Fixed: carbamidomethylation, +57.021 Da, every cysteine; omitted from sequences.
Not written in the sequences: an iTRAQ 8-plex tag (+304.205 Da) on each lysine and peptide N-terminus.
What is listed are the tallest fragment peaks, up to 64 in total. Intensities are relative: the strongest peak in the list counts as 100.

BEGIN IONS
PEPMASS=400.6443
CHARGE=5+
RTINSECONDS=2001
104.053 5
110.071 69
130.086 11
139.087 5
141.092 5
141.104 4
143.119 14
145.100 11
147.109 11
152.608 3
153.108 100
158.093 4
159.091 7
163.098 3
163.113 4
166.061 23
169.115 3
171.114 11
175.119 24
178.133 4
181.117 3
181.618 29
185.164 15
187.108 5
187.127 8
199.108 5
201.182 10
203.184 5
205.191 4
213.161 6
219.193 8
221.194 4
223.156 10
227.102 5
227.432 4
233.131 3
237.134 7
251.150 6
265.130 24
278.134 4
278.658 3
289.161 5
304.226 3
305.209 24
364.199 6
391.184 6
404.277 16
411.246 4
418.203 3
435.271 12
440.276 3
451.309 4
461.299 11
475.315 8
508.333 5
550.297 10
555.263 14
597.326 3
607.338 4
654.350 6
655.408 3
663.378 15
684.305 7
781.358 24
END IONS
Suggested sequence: VAVLVKPEHENR
Confidence in the match: firm
Also possible: n/a
Theoretical neutral mass: 1998.1836 Da
Precursor mass error: +0.8 ppm
Cleavages seen: 9 of 11
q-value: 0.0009
Stretches of unproven order: V3-V5
Peak identities:
110.07 Imm-H
781.36 y6
175.12 y1
404.28 b1
555.26 y4
475.32 b2
684.31 y5
391.18 y6++
289.16 y2
158.09 y1-NH3
278.13 y4++
607.34 y7++
418.20 y3

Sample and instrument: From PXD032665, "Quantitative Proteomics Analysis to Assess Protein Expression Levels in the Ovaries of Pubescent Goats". In terms of species, the sample is from Capra hircus. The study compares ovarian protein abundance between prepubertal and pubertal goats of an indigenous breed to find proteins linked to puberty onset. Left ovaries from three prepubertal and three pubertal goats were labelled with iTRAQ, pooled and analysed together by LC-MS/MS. Recorded for this sample: strain: Anhui white goat; material: ovary; itraq mix: prepubertal and pubertal ovaries. Proteins were proteolysed with trypsin. The data come from Q Exactive HF.